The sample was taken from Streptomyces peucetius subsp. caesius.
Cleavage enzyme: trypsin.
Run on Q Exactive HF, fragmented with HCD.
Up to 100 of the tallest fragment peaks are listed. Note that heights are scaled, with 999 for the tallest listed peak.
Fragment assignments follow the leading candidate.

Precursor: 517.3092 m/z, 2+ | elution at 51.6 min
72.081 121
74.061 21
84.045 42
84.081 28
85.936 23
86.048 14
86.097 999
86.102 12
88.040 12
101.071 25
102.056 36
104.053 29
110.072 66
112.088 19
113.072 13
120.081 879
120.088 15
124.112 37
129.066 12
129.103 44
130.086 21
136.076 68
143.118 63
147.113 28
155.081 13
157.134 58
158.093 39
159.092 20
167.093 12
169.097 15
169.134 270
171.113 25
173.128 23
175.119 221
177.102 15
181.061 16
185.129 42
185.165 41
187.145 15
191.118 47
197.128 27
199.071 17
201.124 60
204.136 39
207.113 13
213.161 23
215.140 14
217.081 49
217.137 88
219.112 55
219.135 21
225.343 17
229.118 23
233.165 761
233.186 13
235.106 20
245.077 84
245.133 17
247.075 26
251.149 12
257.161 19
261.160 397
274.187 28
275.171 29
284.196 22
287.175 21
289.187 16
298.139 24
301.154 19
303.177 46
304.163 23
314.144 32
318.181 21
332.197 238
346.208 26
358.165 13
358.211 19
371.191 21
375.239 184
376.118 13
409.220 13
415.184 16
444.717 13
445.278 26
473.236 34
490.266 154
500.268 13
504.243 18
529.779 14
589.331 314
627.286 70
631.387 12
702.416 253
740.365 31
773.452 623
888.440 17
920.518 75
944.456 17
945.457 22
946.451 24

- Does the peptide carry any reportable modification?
  No reportable modification.

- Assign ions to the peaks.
    72.081 immonium V
  74.061 immonium T
  86.097 immonium L/I
  88.040 immonium D
  112.088 immonium R-NH3
  120.081 immonium F
  157.134 internal-AL-CO
  158.093 y1-NH3
  173.128 internal-TV-CO
  175.119 y1
  185.129 internal-AL
  185.165 internal-LV-CO
  191.118 internal-FA-CO
  199.071 internal-DT-H2O
  201.124 internal-TV
  213.161 internal-LV
  217.081 internal-DT
  219.112 internal-FA
  233.165 a2
  257.161 y2-NH3
  261.160 b2
  274.187 y2
  284.196 internal-ALV
  332.197 b3
  358.211 y3-NH3
  375.239 y3
  445.278 b4
  473.236 y4-NH3
  490.266 y4
  589.331 y5
  702.416 y6
  773.452 y7
  920.518 y8

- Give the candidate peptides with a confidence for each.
  LFALVDTVR
Confidence in the match: very high

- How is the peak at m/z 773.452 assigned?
  Assignment for m/z 773.452: y7, i.e. the last 7 residues (ALVDTVR), charge 1+.

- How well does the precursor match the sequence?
  The calculated m/z is 517.3057, so the error is +6.8 ppm.